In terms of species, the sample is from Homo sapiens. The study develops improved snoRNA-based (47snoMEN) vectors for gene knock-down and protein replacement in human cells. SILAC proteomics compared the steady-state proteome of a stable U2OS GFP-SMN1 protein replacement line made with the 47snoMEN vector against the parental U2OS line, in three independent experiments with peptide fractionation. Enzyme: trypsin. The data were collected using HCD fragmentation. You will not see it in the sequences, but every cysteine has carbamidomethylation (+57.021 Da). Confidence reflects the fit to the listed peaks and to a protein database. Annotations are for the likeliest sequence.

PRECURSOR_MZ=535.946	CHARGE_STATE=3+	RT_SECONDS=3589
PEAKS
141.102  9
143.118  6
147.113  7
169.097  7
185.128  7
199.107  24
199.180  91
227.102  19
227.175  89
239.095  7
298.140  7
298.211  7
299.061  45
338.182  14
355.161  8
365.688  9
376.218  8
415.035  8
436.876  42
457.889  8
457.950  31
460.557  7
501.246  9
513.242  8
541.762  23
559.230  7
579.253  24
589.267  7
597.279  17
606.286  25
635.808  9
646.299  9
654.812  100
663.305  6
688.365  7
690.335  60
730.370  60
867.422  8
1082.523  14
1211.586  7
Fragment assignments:
- y1+, 147.113
- y3+, 376.218
- y6+, 730.370
- y6++, 365.688
- y7+, 867.422
- y10+, 1082.523
- y10++, 541.762
- y11++, 606.286
- y12++, 654.812
- y12+++, 436.876
- y13++, 690.335
- y13+++, 460.557
- b2+, 227.175
- b3+, 298.211
- y11-H2O++, 597.279
- y12-NH3++, 646.299
- a2+, 199.180
- int(AP-CO), 141.102
- int(AP), 169.097
- int(LA), 185.128
- int(PE-CO), 199.107
- int(PE), 227.102
- int(APE), 298.140
- int(PQ[Deamidated]Q), 355.161
- int(PEAGSH), 579.253
Possible peptides:
#1 LLAPEAGSHPQ[Deamidated]QTQK (0.50)
#2 LLAPEAGSHPQQ[Deamidated]TQK (0.45)
These differ only in where the modification sits.
Neutral mass: 1604.816 Da